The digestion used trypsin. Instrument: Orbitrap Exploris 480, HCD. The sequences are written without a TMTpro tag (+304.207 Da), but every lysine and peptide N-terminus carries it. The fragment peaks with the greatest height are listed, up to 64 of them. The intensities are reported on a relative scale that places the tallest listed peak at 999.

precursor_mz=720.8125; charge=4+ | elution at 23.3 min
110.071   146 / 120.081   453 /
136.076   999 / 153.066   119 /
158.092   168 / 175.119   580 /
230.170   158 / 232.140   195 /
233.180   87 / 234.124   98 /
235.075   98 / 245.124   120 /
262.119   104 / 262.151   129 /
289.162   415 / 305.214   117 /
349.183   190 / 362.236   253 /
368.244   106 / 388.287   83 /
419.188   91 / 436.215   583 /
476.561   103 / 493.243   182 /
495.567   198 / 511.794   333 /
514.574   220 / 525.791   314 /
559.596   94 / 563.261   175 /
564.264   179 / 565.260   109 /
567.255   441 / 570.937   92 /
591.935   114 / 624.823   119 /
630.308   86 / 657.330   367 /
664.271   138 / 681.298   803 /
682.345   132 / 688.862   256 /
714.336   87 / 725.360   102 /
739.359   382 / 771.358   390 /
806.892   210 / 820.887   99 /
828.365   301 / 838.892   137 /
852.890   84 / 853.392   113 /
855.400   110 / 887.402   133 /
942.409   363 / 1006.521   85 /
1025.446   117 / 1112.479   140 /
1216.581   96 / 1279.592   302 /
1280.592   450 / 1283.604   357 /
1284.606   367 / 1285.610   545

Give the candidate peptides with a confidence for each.
GPPSRGGHM[Oxidation]DDGGYSM[Oxidation]NFNMSSSR
ID confidence: 99%

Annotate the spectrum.
  136.076 Imm-Y
  681.298 y6
  436.215 y4
  175.119 y1
  120.081 Imm-F
  567.255 y5
  771.358 b13^2
  942.409 y8
  525.791 b8^2
  828.365 y7
  362.236 b1
  514.574 b13^3
  495.567 b12^3
  349.183 y3
  158.092 y1-17
  110.071 Imm-H
  1112.479 y10-64
  664.271 y6-17
  887.402 b15-18^2
  262.151 y2
  245.124 y2-17
  305.214 intact tag
  1025.446 y9-64
  853.392 b14^2 M+1
  262.119 int. NF
  476.561 b11^3
  234.124 int. NF-28
  235.075 int. SM[Oxidation]
  419.188 y4-17
  714.336 b11^2
  852.890 b14^2

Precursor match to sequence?
Using the theoretical m/z of 720.8159, one obtains an error of -4.8 ppm.

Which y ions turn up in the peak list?
y1, y2, y3, y4, y5, y6, y7 and y8.